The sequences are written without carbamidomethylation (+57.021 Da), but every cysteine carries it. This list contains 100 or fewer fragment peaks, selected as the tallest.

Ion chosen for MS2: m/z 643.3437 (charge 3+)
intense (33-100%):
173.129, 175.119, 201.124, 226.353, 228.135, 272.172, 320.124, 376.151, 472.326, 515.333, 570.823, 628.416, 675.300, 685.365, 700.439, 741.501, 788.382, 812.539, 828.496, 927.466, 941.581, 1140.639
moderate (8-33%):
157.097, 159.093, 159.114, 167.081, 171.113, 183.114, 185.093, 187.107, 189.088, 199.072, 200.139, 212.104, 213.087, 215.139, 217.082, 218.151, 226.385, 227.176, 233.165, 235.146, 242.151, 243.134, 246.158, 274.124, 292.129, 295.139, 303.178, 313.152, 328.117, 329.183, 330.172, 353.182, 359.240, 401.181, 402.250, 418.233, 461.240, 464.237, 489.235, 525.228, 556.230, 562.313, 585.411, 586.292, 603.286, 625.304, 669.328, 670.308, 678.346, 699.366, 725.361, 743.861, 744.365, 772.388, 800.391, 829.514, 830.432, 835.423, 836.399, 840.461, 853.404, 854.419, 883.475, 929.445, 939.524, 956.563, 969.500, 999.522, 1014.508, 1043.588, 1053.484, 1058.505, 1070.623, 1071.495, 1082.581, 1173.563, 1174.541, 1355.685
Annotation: y1 +R (175.119), y2 +A (246.158), y3 +L (359.240), y4 +L (472.326), y5 +I (585.411), y6 +D (700.439), y7 +Q (828.496), y8 +Q (956.563), y9 +S (1043.588), y10 +P (1140.639), y10(2+) (570.823), b2 +LG (171.113), b6 (675.300), b7 +I (788.382), y8-NH3 (939.524), y10-NH3(2+) (562.313)
Likeliest peptide: LGEPDYIPSQQDILLAR
Match confidence: almost certain
Lower-ranked matches: -
Modifications: none
Elemental formula: C86H138N22O28
Precursor error: +2.2 ppm
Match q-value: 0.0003
Protein match: Guanine nucleotide-binding protein subunit alpha-13 (GNA13, Q14344)
Location: 184-200
Organism: Homo sapiens
Observed mass: 1927.009 Da

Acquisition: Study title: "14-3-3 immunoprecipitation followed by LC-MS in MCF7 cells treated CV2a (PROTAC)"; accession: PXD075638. Organism of origin: Homo sapiens. Enzyme used for proteolysis: trypsin. Instrument used: Orbitrap Exploris 480. Fragmentation used: HCD.